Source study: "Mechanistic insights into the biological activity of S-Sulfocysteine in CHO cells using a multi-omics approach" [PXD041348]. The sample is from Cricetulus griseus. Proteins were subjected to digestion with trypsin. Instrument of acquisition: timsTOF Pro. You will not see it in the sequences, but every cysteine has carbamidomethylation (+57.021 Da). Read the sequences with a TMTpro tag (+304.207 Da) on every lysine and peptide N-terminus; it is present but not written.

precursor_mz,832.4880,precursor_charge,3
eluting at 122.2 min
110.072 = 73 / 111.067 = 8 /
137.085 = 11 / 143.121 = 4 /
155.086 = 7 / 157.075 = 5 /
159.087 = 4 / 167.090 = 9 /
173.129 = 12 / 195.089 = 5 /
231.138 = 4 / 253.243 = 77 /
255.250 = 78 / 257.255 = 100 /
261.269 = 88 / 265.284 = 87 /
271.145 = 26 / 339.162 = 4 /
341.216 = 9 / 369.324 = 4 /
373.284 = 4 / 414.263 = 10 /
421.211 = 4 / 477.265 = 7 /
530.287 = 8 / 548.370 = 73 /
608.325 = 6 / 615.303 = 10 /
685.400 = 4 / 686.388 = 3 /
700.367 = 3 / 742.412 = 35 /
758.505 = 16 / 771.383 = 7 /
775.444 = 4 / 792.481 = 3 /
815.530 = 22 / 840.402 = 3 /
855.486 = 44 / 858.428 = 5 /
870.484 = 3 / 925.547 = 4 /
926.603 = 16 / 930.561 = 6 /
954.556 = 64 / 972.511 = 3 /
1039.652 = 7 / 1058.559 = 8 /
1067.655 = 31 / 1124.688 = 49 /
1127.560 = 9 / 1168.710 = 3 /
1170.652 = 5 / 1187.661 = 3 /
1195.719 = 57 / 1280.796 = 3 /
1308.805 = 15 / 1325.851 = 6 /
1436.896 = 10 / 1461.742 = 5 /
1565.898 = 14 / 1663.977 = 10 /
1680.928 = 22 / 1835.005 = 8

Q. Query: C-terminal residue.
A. Lysine (K).

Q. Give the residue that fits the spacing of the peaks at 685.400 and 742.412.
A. Taking the difference yields 57.012, in agreement with glycine (G), residue mass 57.021.

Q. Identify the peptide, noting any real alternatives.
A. AATHGLVLGALQEDGPLPK
Match confidence: 99%

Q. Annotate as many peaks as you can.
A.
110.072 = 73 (Imm-H) / 111.067 = 8 (n/a) /
137.085 = 11 (n/a) / 143.121 = 4 (n/a) /
155.086 = 7 (n/a) / 157.075 = 5 (n/a) /
159.087 = 4 (n/a) / 167.090 = 9 (n/a) /
173.129 = 12 (n/a) / 195.089 = 5 (internal-HG) /
231.138 = 4 (n/a) / 253.243 = 77 (n/a) /
255.250 = 78 (n/a) / 257.255 = 100 (n/a) /
261.269 = 88 (n/a) / 265.284 = 87 (n/a) /
271.145 = 26 (n/a) / 339.162 = 4 (n/a) /
341.216 = 9 (internal-VLGA) / 369.324 = 4 (n/a) /
373.284 = 4 (n/a) / 414.263 = 10 (n/a) /
421.211 = 4 (n/a) / 477.265 = 7 (n/a) /
530.287 = 8 (n/a) / 548.370 = 73 (y2) /
608.325 = 6 (n/a) / 615.303 = 10 (n/a) /
685.400 = 4 (b4) / 686.388 = 3 (y10++) /
700.367 = 3 (n/a) / 742.412 = 35 (b5) /
758.505 = 16 (y4) / 771.383 = 7 (n/a) /
775.444 = 4 (n/a) / 792.481 = 3 (n/a) /
815.530 = 22 (y5) / 840.402 = 3 (n/a) /
855.486 = 44 (b6) / 858.428 = 5 (n/a) /
870.484 = 3 (n/a) / 925.547 = 4 (n/a) /
926.603 = 16 (n/a) / 930.561 = 6 (y6) /
954.556 = 64 (b7) / 972.511 = 3 (n/a) /
1039.652 = 7 (n/a) / 1058.559 = 8 (n/a) /
1067.655 = 31 (b8) / 1124.688 = 49 (b9) /
1127.560 = 9 (n/a) / 1168.710 = 3 (n/a) /
1170.652 = 5 (y8-NH3) / 1187.661 = 3 (y8) /
1195.719 = 57 (b10) / 1280.796 = 3 (a11) /
1308.805 = 15 (b11) / 1325.851 = 6 (n/a) /
1436.896 = 10 (n/a) / 1461.742 = 5 (n/a) /
1565.898 = 14 (b13) / 1663.977 = 10 (n/a) /
1680.928 = 22 (b14) / 1835.005 = 8 (b16)